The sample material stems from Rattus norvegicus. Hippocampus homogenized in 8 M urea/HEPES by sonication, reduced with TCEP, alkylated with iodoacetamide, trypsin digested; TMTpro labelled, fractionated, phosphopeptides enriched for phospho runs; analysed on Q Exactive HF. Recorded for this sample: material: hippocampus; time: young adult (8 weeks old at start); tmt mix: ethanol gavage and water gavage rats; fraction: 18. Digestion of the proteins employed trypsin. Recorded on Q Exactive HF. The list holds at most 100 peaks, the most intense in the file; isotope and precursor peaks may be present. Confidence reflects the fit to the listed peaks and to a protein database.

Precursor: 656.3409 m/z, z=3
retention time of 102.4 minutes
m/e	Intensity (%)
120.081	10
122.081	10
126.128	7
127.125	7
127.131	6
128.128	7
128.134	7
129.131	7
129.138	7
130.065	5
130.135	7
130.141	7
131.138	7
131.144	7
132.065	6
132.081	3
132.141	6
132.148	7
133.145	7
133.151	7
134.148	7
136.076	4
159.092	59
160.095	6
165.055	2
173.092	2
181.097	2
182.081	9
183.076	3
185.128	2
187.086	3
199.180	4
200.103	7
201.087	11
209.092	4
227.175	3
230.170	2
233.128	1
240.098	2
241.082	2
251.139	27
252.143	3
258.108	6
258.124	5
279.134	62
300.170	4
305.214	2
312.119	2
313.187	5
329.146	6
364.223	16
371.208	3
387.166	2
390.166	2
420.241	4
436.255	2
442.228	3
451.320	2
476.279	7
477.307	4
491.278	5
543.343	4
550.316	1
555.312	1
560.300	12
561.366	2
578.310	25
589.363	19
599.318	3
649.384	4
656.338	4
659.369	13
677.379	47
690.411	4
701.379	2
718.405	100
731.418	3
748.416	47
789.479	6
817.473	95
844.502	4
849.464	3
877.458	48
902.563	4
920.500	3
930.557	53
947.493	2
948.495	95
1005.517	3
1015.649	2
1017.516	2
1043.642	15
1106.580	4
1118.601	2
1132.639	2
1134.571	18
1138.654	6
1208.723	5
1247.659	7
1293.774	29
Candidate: [TMTpro]-DASVAEAWLIAQEPY
Assignment confidence: 0.99
Formula: C84[13C]7H136N18[15N]2O28; Mass error: +0.0 ppm; Intensity explained: 58%; Backbone bonds with an ion: 11 of 14; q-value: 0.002; Order taken from the database: I10-E13
Fragment matches:
* 182.081 = y1
* 279.134 = y2
* 420.241 = b1
* 491.278 = b2
* 578.310 = b3
* 677.379 = b4
* 748.416 = b5
* 877.458 = b6
* 948.495 = b7
* 1134.571 = b8
* 1247.659 = b9
* 390.166 = y3-H2O
* 560.300 = b3-H2O
* 659.369 = b4-H2O
* 550.316 = a3
* 649.384 = a4
* 849.464 = a6
* 920.500 = a7
* 1106.580 = a8
* 656.338 = parent^3
* 173.092 = int(AE-CO)
* 183.076 = int(AE-H2O)
* 185.128 = int(IA)
* 199.180 = int(LI-CO)
* 200.103 = int(AQ)
* 201.087 = int(AE)
* 227.175 = int(LI)
* 240.098 = int(QE-H2O)
* 258.108 = int(QE)
* 258.124 = int(AW)
* 300.170 = int(WL)
* 313.187 = int(IAQ)
* 329.146 = int(AQE)
* 371.208 = int(AWL)
* 387.166 = int(EAW)
* 442.228 = int(IAQE)
* 136.076 = imm(Y)
* 159.092 = imm(W)
* 305.214 = intact tag
* 126.128 = tag reporter
* 127.125 = tag reporter
* 127.131 = tag reporter
* 128.128 = tag reporter
* 128.134 = tag reporter
* 129.131 = tag reporter
* 129.138 = tag reporter
* 130.135 = tag reporter
* 130.141 = tag reporter
* 131.138 = tag reporter
* 131.144 = tag reporter
* 132.141 = tag reporter
* 132.148 = tag reporter
* 133.145 = tag reporter
* 133.151 = tag reporter
* 134.148 = tag reporter
* 160.095 = imm(W) iso1